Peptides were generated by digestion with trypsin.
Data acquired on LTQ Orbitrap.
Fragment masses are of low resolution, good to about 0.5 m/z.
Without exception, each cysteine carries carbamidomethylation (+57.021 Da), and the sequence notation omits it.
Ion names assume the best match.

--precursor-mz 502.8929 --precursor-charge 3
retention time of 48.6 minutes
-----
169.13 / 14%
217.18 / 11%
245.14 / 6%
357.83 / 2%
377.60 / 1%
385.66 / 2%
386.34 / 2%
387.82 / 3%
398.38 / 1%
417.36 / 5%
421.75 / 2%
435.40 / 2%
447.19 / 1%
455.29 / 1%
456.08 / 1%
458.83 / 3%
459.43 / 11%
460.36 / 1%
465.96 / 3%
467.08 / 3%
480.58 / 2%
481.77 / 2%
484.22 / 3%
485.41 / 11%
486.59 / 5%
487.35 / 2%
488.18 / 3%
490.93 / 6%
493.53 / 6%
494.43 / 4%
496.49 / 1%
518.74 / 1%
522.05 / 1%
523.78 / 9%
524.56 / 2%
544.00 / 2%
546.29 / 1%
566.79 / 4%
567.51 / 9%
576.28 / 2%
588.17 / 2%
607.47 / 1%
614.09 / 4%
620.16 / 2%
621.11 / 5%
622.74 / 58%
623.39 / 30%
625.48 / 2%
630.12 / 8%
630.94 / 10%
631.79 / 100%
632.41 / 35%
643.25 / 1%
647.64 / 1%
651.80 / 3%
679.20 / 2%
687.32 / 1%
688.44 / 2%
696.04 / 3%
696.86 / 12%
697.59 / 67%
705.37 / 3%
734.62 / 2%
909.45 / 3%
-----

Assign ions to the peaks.
705.37 → y(5)+
909.45 → y(7)+ +GF
523.78 → y(8)++ +H
567.51 → y(9)++ +S
631.79 → y(10)++ +E
697.59 → y(11)++ +M
245.14 → b(2)+ +LM
622.74 → y(10)-H2O++
459.43 → y(11)-H2O+++
217.18 → a(2)+

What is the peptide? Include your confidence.
1. LMESHGFEEYMK[+6.0201] | high

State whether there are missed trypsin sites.
Zero missed sites.

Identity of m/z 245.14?
m/z 245.14: b(2)+, the first 2 residues (LM), charge 1+.